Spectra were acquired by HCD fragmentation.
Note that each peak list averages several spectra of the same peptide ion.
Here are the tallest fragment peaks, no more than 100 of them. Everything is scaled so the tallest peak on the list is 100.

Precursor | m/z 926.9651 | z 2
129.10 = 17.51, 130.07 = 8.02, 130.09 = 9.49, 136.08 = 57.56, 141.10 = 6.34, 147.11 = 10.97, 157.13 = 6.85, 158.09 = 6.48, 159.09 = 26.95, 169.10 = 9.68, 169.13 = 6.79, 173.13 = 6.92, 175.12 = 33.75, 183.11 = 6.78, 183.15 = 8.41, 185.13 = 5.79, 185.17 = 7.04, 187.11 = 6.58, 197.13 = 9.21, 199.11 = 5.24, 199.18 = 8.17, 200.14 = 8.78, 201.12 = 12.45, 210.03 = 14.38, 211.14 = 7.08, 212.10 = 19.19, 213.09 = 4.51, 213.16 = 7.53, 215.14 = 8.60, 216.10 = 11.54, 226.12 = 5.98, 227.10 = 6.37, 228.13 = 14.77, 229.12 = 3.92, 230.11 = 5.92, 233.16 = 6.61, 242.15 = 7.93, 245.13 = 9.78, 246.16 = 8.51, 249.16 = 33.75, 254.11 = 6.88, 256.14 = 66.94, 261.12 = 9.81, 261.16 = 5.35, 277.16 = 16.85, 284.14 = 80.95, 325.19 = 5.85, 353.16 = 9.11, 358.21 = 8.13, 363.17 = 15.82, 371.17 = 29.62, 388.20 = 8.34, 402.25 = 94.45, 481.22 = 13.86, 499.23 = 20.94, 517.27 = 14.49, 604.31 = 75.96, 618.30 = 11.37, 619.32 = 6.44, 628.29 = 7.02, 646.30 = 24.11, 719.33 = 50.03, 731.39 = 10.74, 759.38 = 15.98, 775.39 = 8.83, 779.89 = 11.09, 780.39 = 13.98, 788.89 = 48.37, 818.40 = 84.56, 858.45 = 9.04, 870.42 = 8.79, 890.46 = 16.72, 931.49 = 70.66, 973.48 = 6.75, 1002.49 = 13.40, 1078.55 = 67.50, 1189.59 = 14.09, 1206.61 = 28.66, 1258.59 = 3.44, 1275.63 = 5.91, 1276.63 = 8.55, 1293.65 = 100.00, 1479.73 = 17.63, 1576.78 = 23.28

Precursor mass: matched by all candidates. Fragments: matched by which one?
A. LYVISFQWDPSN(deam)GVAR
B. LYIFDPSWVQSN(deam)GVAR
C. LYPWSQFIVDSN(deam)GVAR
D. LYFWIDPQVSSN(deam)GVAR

Final answer: C, LYPWSQFIVDSN(deam)GVAR.

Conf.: almost certain, 99%
Ion assignments:
1293.65: y12
402.25: y4
818.40: y8
284.14: PW internal
604.31: y6
931.49: y9
1078.55: y10
256.14: PW-CO internal
136.08: imm Y
719.33: y7
788.89: y14 2+
175.12: y1
249.16: a2
371.17: PWS internal
1206.61: y11
159.09: imm W
646.30: PWSQF internal
1576.78: y14
499.23: PWSQ internal
1479.73: y13
277.16: b2
759.38: PWSQFI internal
363.17: SQF internal
228.13: GVA internal
517.27: y5
1189.59: y11-NH3
780.39: y14-NH3 2+
216.10: SQ internal
779.89: y14-H2O 2+
261.12: YP internal
353.16: PWS-H2O internal
870.42: y15 2+
1276.63: y12-NH3
246.16: y2
213.16: IV internal
185.17: IV-CO internal
233.16: FI-CO internal
158.09: y1-NH3
1275.63: y12-H2O
261.16: FI internal